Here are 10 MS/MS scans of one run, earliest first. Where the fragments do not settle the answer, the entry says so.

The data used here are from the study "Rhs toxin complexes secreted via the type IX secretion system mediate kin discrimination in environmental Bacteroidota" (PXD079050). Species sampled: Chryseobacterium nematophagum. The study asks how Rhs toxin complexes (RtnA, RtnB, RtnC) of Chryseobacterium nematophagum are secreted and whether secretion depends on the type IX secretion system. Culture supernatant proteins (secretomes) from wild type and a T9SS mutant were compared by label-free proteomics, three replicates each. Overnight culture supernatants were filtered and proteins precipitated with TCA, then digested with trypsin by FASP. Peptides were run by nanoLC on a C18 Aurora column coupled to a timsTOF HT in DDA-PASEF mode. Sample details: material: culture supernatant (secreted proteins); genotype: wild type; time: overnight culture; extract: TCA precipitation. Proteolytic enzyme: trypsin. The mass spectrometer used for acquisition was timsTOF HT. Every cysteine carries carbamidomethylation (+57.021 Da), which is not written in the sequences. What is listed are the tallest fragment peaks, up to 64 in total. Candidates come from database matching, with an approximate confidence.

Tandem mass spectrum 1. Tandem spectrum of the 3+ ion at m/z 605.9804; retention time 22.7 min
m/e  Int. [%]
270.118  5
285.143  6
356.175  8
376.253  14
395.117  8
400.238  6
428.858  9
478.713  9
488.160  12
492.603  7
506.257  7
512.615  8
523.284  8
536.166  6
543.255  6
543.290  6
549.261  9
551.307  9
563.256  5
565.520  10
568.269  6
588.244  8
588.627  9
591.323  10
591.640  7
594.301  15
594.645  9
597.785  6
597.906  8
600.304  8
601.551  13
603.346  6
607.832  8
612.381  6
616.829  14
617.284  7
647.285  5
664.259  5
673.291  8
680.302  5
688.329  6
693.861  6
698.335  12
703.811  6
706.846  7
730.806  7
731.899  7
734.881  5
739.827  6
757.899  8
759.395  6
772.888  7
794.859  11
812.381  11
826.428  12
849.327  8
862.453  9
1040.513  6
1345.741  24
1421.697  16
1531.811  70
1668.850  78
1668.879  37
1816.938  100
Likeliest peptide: FHADIKDQEDQIKTK
Conf.: fairly high
Ion assignments:
ion	m/z
y3+	376.253
y10++	616.829
y11+	1345.741
y13+	1531.811
y14+	1668.850
b3+	356.175
y10-H2O++	607.832
y13-NH3++	757.899
y14-NH3++	826.428
p-NH3+++	600.304

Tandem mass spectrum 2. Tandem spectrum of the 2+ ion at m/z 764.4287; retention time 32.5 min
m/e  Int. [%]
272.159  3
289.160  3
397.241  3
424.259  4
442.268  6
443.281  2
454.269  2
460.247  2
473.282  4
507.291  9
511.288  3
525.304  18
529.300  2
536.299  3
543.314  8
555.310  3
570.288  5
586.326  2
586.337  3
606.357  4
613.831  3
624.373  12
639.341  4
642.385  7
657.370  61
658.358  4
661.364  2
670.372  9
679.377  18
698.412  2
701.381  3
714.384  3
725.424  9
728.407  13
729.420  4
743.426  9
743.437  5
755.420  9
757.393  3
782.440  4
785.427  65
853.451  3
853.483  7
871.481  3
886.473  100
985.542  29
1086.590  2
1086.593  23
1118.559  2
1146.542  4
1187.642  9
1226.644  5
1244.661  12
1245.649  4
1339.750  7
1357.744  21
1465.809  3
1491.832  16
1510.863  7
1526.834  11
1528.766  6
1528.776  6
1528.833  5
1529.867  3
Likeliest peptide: AVIGTTVTGAPSAINR
Conf.: high
Ion assignments:
ion	m/z
y2+	289.160
y4+	473.282
y6+	657.370
y7+	728.407
y8+	785.427
y9+	886.473
y10+	985.542
y11+	1086.590
y12+	1187.642
y13+	1244.661
y14+	1357.744
y14++	679.377
b5+	442.268
b6+	543.314
b7+	642.385
b8+	743.426
b10+	871.481
y13-H2O+	1226.644
y13-H2O++	613.831
y14-H2O++	670.372
b5-H2O+	424.259
b6-H2O+	525.304
b7-H2O+	624.373
b8-H2O+	725.424
b9-H2O+	782.440
b10-H2O+	853.483
p-H2O++	755.420
int IGT	272.159

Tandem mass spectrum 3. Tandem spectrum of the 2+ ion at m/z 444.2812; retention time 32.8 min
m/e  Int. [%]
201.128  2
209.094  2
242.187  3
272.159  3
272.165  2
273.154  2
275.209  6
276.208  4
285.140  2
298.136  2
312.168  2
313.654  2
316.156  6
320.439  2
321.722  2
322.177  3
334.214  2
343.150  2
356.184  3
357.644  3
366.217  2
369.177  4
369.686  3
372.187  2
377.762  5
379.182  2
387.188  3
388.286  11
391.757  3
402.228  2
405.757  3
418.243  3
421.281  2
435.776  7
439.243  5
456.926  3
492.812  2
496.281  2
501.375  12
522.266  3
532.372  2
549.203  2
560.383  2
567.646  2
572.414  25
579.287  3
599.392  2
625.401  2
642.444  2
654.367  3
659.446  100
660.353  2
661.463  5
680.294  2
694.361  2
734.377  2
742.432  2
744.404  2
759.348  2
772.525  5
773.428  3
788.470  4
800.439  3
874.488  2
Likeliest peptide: DLSAILKK
Conf.: high
Ion assignments:
ion	m/z
y2+	275.209
y3+	388.286
y4+	501.375
y5+	572.414
y6+	659.446
y7+	772.525
b3+	316.156
b4+	387.188
y7-H2O++	377.762
b3-H2O+	298.136
b4-H2O+	369.177
p-NH3++	435.776
int LK	242.187
int LSA	272.159

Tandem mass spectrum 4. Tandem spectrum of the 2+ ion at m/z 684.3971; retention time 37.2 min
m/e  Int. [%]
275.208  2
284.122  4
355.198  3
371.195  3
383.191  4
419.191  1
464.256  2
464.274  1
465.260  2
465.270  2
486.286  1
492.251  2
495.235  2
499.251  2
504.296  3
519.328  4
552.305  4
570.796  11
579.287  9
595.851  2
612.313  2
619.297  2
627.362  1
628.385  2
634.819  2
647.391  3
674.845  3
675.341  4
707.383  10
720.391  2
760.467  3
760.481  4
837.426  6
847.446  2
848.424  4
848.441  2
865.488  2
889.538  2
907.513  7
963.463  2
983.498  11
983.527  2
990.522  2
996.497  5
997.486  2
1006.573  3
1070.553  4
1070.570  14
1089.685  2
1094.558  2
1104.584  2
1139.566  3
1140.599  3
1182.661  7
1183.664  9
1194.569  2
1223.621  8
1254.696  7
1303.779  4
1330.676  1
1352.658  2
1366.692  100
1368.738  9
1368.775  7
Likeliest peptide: IAIYM(ox)IQMIKK
Conf.: high
Ion assignments:
ion	m/z
y2+	275.208
y4+	519.328
y5+	647.391
y6+	760.481
y7+	907.513
y8+	1070.570
y9+	1183.664
y10+	1254.696
y8-CH4SO+	1006.573
b8-NH3+	963.463

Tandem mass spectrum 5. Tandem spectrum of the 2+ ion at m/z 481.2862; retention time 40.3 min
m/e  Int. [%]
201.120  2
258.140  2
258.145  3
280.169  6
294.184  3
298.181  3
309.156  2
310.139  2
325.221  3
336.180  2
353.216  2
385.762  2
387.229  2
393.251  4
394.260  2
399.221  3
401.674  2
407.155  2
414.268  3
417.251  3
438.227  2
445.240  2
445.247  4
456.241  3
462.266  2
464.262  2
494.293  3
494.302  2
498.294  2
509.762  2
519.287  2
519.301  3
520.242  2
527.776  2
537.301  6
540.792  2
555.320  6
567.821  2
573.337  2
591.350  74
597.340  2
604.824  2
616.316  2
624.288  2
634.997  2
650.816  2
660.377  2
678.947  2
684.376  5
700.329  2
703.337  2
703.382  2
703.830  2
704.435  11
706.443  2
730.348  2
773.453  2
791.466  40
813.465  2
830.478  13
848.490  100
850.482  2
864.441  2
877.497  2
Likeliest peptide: IGSLPTVFK
Conf.: high
Ion assignments:
ion	m/z
y2+	294.184
y3+	393.251
y4+	494.302
y5+	591.350
y6+	704.435
y7+	791.466
y8+	848.490
b3+	258.145
y5-H2O+	573.337
y7-H2O+	773.453
y7-H2O++	387.229
y8-H2O+	830.478
b4-H2O+	353.216
int SLPT	399.221
int PTVF	445.247

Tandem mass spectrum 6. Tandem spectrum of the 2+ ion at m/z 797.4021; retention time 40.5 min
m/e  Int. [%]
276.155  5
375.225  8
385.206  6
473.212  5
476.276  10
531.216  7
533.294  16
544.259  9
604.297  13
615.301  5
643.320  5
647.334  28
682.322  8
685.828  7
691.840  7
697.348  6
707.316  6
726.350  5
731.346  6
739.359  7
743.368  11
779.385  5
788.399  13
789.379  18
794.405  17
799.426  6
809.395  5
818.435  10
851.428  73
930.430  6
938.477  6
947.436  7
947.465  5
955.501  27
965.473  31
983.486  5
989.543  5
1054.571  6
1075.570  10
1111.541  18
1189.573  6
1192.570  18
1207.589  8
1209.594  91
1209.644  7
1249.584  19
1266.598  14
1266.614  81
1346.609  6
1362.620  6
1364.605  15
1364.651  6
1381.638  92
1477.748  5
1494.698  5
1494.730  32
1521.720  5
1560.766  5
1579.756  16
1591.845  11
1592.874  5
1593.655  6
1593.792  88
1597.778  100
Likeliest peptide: VIDGPFNGFNGTVEK
Conf.: high
Ion assignments:
ion	m/z
y2+	276.155
y3+	375.225
y4+	476.276
y5+	533.294
y6+	647.334
y7+	794.405
y8+	851.428
y9+	965.473
y11+	1209.594
y12+	1266.614
y13+	1381.638
y14+	1494.730
b4+	385.206
b7+	743.368
b9+	947.465
y11-NH3+	1192.570
y12-NH3+	1249.584
y13-NH3+	1364.605
y13-H2O++	682.322
y14-NH3++	739.359
b7-NH3+	726.350
b9-NH3+	930.430
p-H2O++	788.399
p+	1593.792

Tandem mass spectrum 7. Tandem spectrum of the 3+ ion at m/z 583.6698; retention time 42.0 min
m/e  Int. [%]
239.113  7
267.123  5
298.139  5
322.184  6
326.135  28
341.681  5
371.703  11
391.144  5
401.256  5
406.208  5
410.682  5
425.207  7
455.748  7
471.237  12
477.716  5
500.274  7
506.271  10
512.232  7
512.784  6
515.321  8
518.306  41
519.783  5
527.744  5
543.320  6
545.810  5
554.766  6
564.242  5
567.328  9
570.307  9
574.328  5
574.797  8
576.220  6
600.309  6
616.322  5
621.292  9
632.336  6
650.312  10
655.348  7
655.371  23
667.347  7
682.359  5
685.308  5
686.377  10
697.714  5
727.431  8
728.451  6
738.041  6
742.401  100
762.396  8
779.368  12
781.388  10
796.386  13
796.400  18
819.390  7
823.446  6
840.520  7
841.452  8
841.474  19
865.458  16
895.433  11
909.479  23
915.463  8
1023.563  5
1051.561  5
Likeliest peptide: KVSEVLALLNDYKTR
Conf.: fairly high
Ion assignments:
ion	m/z
y4+	567.328
y5+	682.359
y5++	341.681
y6+	796.400
y7+	909.479
b5+	543.320
b7+	727.431
b8+	840.520
y6-NH3+	779.368
a5+	515.321

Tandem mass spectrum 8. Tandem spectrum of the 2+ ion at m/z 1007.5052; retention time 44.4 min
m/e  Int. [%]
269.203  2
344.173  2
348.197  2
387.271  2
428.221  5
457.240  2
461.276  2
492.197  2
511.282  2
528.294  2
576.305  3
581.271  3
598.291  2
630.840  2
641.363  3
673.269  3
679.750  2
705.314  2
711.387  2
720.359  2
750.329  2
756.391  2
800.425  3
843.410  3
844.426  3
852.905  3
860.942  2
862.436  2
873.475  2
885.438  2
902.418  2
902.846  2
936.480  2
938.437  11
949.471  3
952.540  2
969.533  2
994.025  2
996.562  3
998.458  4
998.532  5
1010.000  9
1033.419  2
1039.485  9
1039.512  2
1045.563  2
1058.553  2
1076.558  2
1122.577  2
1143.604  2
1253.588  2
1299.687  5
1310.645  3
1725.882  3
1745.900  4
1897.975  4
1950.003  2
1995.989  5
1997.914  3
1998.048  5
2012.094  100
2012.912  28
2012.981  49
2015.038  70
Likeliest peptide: YLAIDQGTITPM(ox)IENYR
Conf.: fairly high
Ion assignments:
ion	m/z
y4+	581.271
y7+	938.437
y8+	1039.485
y11+	1310.645
b3+	348.197
b4+	461.276
b5+	576.305
b8+	862.436
b10+	1076.558
b8-H2O+	844.426
b10-H2O+	1058.553
Apparently also in the isolation window: GKGDVAIAGTVPLDIVNESR [z=2] - b5+ 457.240, b7+ 641.363, b11+ 969.533, y12+ 1299.687

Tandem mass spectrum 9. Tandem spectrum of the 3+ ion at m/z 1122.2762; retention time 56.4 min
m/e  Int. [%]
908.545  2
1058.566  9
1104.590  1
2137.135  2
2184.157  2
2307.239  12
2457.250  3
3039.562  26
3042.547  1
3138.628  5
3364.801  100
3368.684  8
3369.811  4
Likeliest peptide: LLVPGSELVGTDPNTRNPIYAVPNVGVMSGIGK
Conf.: low
Ion assignments:
ion	m/z
y11+	1058.566
y21+	2184.157
y24+	2457.250
y30+	3039.562
y31+	3138.628
b9+	908.545
b20+	2137.135
b21++	1104.590
b22+	2307.239
p+	3364.801

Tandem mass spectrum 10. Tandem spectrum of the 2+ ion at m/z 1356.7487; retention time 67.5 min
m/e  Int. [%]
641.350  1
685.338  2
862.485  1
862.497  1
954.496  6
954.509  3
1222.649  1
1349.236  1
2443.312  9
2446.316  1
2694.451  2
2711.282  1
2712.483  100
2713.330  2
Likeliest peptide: VGIPSWTNVPTAVNTVTLTGLTELTK
Conf.: low
Ion assignments:
ion	m/z
y8+	862.485
y23+	2443.312
b9+	954.509
p+	2712.483